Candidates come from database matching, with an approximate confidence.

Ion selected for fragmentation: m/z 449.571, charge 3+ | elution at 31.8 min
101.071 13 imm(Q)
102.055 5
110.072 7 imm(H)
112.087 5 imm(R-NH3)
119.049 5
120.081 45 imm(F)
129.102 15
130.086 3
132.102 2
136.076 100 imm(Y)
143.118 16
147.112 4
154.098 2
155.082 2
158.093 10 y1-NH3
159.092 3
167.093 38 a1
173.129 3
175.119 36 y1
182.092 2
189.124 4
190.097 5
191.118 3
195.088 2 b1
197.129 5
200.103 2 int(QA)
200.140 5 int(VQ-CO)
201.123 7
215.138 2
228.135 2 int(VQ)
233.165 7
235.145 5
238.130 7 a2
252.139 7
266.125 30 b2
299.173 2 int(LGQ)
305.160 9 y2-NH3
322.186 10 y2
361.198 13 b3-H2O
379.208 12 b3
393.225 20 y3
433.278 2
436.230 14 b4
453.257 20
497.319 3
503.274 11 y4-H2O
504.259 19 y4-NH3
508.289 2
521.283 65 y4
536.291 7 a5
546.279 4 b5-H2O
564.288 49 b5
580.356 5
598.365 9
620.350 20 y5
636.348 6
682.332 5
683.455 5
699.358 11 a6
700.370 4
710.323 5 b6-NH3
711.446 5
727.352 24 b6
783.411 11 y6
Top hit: [Carbamidomethyl]-HALGQYVQAFR [low, 55%]; else H[Carbamidomethyl]ALGQYVQAFR [very low, 35%]
The fragments leave the site open.

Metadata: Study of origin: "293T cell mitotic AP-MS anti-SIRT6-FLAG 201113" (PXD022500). The sample analysed here came from Homo sapiens. Experimental condition: strain: HEK293T; material: cells; treatment: paclitaxel (mitotic arrest); time: mitosis; medium: DMEM with 10% fetal bovine serum; extract: anti-FLAG immunoprecipitation, in-gel digest. Cleavage enzyme: trypsin. Instrument: Q Exactive HF (fragmentation by HCD).